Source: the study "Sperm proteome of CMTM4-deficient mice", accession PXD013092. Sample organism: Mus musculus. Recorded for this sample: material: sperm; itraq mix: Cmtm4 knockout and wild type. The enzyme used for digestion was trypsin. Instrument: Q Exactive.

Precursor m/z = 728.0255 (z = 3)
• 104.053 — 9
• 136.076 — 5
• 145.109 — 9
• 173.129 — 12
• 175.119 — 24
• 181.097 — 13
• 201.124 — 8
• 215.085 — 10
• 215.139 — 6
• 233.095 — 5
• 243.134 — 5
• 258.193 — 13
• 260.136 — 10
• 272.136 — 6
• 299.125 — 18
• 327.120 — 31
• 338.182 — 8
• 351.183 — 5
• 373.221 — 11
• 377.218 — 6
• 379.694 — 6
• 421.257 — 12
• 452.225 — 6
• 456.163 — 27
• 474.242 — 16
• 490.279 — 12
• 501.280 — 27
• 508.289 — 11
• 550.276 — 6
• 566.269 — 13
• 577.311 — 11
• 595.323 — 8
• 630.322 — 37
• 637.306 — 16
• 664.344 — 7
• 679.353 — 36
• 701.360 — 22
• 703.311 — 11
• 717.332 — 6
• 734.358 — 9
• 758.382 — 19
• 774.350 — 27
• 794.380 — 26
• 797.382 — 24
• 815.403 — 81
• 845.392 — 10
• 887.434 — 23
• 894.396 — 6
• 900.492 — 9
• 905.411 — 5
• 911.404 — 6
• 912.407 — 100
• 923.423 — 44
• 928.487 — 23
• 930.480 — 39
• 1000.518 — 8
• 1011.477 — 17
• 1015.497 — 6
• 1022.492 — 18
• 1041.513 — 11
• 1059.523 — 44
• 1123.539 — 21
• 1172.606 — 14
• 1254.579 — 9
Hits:
  [iTRAQ4plex]-DIQEAGGIMTVEDLNNYR (prob. 99%)
Elemental formula: C89[13C]3H148N25[15N]O33S | Monoisotopic mass: 2181.0494 Da | Error: +2.4 ppm | Bonds covered: 17 of 17 | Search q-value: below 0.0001 | Organism: Mus musculus | Neutral mass: 2181.055 Da | Order not shown by the fragments: none
Matched peaks:
m/z 104.053: imm M
m/z 136.076: imm Y
m/z 145.109: cleaved tag
m/z 173.129: internal-TV-CO
m/z 175.119: y1
m/z 201.124: internal-TV
m/z 215.085: internal-MT-H2O
m/z 233.095: internal-MT
m/z 260.136: b1
m/z 338.182: y2
m/z 373.221: b2
m/z 452.225: y3
m/z 501.280: b3
m/z 566.269: y4
m/z 630.322: b4
m/z 679.353: y5
m/z 701.360: b5
m/z 758.382: b6
m/z 794.380: y6
m/z 815.403: b7
m/z 900.492: a8
m/z 923.423: y7
m/z 928.487: b8
m/z 1022.492: y8
m/z 1041.513: b9-H2O
m/z 1059.523: b9
m/z 1123.539: y9
m/z 1254.579: y10